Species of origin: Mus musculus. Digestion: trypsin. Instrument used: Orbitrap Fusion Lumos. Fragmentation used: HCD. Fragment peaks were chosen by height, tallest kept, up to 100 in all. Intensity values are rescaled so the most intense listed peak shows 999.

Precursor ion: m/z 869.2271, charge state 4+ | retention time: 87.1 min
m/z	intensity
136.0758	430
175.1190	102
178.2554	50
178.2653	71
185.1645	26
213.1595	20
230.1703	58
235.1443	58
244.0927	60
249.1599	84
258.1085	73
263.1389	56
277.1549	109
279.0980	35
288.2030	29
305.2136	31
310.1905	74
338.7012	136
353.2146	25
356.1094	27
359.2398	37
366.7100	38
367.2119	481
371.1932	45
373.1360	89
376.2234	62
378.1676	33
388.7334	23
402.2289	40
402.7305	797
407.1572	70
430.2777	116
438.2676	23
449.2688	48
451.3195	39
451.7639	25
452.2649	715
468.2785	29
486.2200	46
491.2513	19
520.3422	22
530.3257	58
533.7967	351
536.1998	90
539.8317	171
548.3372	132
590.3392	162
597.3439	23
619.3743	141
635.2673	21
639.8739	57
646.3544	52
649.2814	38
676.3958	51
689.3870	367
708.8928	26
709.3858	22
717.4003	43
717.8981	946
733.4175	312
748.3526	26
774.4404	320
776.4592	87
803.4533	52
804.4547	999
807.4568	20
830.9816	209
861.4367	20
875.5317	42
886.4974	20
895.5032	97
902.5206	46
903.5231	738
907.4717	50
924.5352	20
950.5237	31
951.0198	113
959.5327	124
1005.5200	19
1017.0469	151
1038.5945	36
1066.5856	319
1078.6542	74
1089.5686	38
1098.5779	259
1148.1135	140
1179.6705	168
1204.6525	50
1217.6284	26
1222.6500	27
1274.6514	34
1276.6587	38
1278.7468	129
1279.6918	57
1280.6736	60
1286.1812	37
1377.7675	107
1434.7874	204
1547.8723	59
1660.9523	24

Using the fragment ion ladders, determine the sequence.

Precursor m/z = 869.2271, charge = 4+, neutral mass = 3472.879 Da.

y fragments, read from the C-terminus, starting with one water and one proton (19.018):
y1 175.1190: +156.1012 = R
y2 288.2030: +113.0840 = L/I
y3 359.2398: +71.0368 = A
y4 430.2777: +71.0379 = A
y6 646.3544: +216.0767 = tentatively D + T, or E + S, order unknown
y7 1078.6542: +432.2998 = K(+304.21)
y? 1377.7675: +299.1133 = residues left unassigned
y? 1434.7874: +57.0199 = G
y? 1547.8723: +113.0849 = L/I
y? 1660.9523: +113.0800 = L/I
Gap between the last y ion and the whole peptide (MH+): 1812.93 = residues left unassigned

b series from the N-terminal end, starting value H+ (1.007):
b2 449.2688: +448.2615 = tentatively G + S, after taking off the terminal +304.21, order unknown
b3 548.3372: +99.0684 = V
b4 619.3743: +71.0371 = A
b5 676.3958: +57.0215 = G
b6 733.4175: +57.0217 = G
b7 804.4547: +71.0372 = A
b8 903.5231: +99.0684 = V
b9 1066.5856: +163.0625 = Y
b10 1179.6705: +113.0849 = L/I
b11 1278.7468: +99.0763 = V

Joining the ladders at b 1278.7468 and y 1660.9523: 535.19 = residues left unassigned

The steps fix {448.2615}VAGGAVYLV{535.19}LLG{299.1133}K(tmtpro){216.0767}AALR, where a mass stands for residues that they leave open. Mass does not tell L from I, so L stands for either.

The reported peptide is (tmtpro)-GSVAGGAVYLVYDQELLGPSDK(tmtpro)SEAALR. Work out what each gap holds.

Gap 448.2615 -> (tmtpro)-GS (448.261)
Gap 535.19 -> YDQE (535.191)
Gap 299.1133 -> PSD (299.112)
Gap 216.0767 -> SE (216.075)
Its calculated mass is 3472.870 Da, and the precursor gives 3472.879.

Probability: 99%
Fragment ions:
immonium Y 136.0758
y1 175.1190
int(LV-28) 185.1645
int(LV) 213.1595
int(VY-28) 235.1443
int(DQ) 244.0927
int(YL-28) 249.1599
int(QE) 258.1085
int(VY) 263.1389
int(YL) 277.1549
int(YD) 279.0980
y2 288.2030
intact tag 305.2136
y3 359.2398
int(QEL) 371.1932
int(DQE) 373.1360
int(VYL) 376.2234
int(VYD) 378.1676
int(YDQ) 407.1572
y4 430.2777
b2 449.2688
int(DQEL) 486.2200
int(LVYD) 491.2513
a3 520.3422
b3-18 530.3257
int(YDQE) 536.1998
y7^2+ 539.8317
b3 548.3372
y8^2+ 597.3439
b4 619.3743
y6 646.3544
b5 676.3958
y10^2+ 689.3870
y11-18^2+ 708.8928
y11-17^2+ 709.3858
y11^2+ 717.8981
b6 733.4175
y12^2+ 774.4404
a7 776.4592
b7 804.4547
y13^2+ 830.9816
a8 875.5317
y14-18^2+ 886.4974
y14^2+ 895.5032
b8 903.5231
y15-18^2+ 950.5237
y15-17^2+ 951.0198
y15^2+ 959.5327
y16^2+ 1017.0469
a9 1038.5945
b9 1066.5856
y7 1078.6542
y17-18^2+ 1089.5686
y17^2+ 1098.5779
y18^2+ 1148.1135
b10 1179.6705
y19^2+ 1204.6525
b11 1278.7468
y20^2+ 1286.1812
y10 1377.7675
y11 1434.7874
y12 1547.8723
y13 1660.9523